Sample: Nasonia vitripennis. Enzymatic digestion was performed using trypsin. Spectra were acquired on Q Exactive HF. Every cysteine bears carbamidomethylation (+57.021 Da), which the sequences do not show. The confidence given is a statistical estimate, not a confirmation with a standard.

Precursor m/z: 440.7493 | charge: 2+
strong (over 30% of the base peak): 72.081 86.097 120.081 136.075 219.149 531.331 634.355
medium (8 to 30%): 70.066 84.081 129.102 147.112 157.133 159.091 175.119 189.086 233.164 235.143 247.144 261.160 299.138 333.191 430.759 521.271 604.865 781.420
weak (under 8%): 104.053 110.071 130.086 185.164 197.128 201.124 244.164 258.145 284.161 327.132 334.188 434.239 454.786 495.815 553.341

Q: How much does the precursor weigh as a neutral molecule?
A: Mass (neutral) 879.484 Da, computed as (m/z − 1.00728) × 2.

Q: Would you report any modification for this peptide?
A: Negative.

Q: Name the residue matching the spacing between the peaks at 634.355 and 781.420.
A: It works out to 147.065, which fits phenylalanine (F) (residue mass 147.068).

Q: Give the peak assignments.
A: [(86.097, "imm L/I"), (120.081, "imm F"), (72.081, "imm V"), (219.149, "a_2"), (634.355, "y_5"), (233.164, "internal FL-CO"), (247.144, "b_2"), (521.271, "y_4"), (129.102, "y_1-H2O"), (333.191, "y_2"), (84.081, "imm K-NH3"), (147.112, "y_1"), (159.091, "imm W"), (261.160, "internal FL"), (189.086, "internal ST"), (781.420, "y_6"), (434.239, "y_3"), (130.086, "y_1-NH3"), (201.124, "internal LS")]

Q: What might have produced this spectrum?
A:
1) VFLSTWK: 0.99

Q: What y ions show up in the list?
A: y1, y2, y3, y4, y5 and y6.